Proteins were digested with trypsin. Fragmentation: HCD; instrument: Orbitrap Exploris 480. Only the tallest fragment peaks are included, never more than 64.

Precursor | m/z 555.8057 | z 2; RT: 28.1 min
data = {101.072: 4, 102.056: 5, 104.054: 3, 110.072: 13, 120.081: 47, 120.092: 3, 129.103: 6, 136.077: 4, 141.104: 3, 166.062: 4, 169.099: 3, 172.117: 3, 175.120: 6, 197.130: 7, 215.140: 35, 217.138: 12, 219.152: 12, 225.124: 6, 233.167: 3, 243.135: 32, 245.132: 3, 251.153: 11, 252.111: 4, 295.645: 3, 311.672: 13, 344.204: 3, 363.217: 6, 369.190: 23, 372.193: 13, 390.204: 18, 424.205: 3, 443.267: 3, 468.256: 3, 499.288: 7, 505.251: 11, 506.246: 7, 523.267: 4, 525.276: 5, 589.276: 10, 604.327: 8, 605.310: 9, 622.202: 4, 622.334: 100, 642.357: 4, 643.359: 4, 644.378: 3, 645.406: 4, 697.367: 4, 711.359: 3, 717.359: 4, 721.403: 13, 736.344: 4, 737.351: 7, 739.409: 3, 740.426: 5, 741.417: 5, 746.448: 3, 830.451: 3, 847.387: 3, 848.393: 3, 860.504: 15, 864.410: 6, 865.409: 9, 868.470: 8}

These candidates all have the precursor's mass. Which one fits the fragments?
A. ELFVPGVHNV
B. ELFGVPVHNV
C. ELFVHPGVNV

Candidate A. Matched b and y ions per candidate: 9 for A, 6 for B and 6 for C.

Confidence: very strong, 99%
Labelled peaks: 622.334 [y6], 120.081 [F immonium], 215.140 [a2], 243.135 [b2], 369.190 [y3], 390.204 [b3], 721.403 [y7], 372.193 [b3-H2O], 311.672 [y6++], 110.072 [H immonium], 505.251 [int. PGVHN], 605.310 [y6-NH3], 868.470 [y8], 197.130 [int. VP], 225.124 [b2-H2O], 102.056 [a1], 525.276 [y5], 252.111 [int. HN], 468.256 [y4]